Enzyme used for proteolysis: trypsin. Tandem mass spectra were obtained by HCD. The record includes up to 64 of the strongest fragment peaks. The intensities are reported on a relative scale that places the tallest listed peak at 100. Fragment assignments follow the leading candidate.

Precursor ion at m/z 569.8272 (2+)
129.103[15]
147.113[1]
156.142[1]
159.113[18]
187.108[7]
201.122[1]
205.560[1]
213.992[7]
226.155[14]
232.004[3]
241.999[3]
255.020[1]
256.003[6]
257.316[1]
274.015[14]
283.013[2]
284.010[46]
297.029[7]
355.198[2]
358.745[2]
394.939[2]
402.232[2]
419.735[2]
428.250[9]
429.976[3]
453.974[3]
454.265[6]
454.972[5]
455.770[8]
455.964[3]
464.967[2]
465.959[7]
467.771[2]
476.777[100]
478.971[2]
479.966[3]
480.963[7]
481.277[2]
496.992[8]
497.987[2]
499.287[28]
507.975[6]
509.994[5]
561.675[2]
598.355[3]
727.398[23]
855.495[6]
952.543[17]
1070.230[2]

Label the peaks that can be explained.
y1 +K (147.113) | y4 +PGT (402.232) | y5 +P (499.287) | y6 +V (598.355) | y7 +E (727.398) | y8 +K (855.495) | y8(2+) (428.250) | y9 +P (952.543) | y9(2+) (476.777) | b2 +SV (187.108) | y1-H2O (129.103) | y5-H2O (481.277) | y7-H2O(2+) (355.198) | y8-NH3(2+) (419.735) | y9-H2O(2+) (467.771) | a2 (159.113) | int PK (226.155) | int VPKE (454.265)

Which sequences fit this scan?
{"SVPKEVPPGTK": "99%"}

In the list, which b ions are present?
b2.

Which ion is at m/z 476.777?
The ion observed at m/z 476.777 is y9(2+). It represents the last 9 residues (PKEVPPGTK), charge 2+.

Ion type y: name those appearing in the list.
y1, y4, y5, y6, y7, y8 and y9.

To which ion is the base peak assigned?
m/z 476.777 is due to y9(2+), that is, the last 9 residues (PKEVPPGTK), charge 2+.